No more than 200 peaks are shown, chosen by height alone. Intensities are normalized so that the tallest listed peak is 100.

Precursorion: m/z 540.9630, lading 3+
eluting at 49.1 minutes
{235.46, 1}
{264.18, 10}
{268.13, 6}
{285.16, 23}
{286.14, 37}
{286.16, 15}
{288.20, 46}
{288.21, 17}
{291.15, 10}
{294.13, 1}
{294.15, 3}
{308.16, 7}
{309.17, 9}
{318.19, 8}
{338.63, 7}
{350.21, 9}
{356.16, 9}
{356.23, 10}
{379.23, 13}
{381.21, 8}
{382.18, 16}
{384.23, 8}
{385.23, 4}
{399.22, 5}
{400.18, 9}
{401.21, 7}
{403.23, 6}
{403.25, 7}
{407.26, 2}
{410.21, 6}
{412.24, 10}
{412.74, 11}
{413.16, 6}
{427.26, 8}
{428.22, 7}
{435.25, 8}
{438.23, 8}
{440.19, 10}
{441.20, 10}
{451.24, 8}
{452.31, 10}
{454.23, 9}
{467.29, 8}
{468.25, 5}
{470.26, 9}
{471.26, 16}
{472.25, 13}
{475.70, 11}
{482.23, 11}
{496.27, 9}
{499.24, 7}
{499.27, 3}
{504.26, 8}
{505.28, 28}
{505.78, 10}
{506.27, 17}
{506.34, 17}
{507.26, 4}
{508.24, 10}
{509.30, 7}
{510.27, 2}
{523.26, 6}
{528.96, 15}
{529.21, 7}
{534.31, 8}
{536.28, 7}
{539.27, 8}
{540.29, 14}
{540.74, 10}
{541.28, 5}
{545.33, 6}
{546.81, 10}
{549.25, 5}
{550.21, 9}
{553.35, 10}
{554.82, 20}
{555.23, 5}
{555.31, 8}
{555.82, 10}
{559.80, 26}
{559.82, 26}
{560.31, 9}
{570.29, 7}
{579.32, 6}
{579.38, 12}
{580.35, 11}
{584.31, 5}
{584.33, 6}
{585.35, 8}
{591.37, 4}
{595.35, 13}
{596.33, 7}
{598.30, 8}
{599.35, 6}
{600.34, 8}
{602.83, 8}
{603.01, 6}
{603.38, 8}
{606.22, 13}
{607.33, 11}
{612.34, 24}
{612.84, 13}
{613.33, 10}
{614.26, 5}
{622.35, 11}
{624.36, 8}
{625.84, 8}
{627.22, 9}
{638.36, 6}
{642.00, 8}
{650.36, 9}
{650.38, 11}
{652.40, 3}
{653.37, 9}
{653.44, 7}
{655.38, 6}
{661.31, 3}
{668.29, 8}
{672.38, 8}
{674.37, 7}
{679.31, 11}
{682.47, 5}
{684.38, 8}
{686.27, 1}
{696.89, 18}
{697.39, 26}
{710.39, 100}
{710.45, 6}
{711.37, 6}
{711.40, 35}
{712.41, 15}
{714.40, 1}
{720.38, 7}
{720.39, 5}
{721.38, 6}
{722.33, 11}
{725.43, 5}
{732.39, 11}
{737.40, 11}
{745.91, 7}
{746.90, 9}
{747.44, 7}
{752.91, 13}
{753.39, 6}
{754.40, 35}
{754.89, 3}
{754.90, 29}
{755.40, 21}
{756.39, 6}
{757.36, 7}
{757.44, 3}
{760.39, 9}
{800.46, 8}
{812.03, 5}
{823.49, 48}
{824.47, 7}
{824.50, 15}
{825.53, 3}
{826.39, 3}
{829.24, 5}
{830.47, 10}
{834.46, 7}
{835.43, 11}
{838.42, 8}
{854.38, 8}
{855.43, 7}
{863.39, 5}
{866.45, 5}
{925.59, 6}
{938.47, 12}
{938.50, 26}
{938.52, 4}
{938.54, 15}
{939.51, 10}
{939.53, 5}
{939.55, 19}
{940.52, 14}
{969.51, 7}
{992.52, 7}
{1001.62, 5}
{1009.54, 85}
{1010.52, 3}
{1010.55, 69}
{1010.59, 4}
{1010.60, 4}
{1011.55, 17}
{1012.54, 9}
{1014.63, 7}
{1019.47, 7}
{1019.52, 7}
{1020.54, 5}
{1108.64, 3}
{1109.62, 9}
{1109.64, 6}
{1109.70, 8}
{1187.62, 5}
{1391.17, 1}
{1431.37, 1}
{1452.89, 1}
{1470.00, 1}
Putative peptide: IDGLNVADIGLHDLR 99%
Mods: none | Chemical formula: C70H117N21O23 | Precursor mass error: +2.5 ppm | Share of listed intensity explained: 37% | Bonds covered: 12 of 14 | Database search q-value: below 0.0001 | Precursor neutral mass: 1619.867 Da | Residues the ladder does not order: L11-H12, L14-R15
Peak assignments: 288.20 (y2+), 403.23 (y3+), 653.37 (y5+), 710.39 (y6+), 823.49 (y7+), 412.24 (y7++), 938.50 (y8+), 1009.54 (y9+), 505.28 (y9++), 554.82 (y10++), 696.89 (y13++), 754.40 (y14++), 286.14 (b3+), 399.22 (b4+), 612.34 (b6+), 523.26 (y4-NH3+), 318.19 (y5-H2O++), 992.52 (y9-NH3+), 496.27 (y9-H2O++), 602.83 (y11-H2O++), 268.13 (b3-H2O+), 381.21 (b4-H2O+), 384.23 (int. GLNV), 400.18 (int. DGLN), 385.23 (int. GLNV 13C), 412.74 (y7++ 13C), 505.78 (y9++ 13C), 613.33 (b6+ 13C), 711.40 (y6+ 13C), 712.41 (y6+ 13C2), 754.90 (y14++ 13C), 755.40 (y14++ 13C2), 939.51 (y8+ 13C), 1010.55 (y9+ 13C), 1011.55 (y9+ 13C2)

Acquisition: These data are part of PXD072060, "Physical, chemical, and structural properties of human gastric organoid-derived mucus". The study covers Homo sapiens and Sus scrofa domesticus. Proteolysis: trypsin. Spectra from Bruker Daltonics timsTOF series.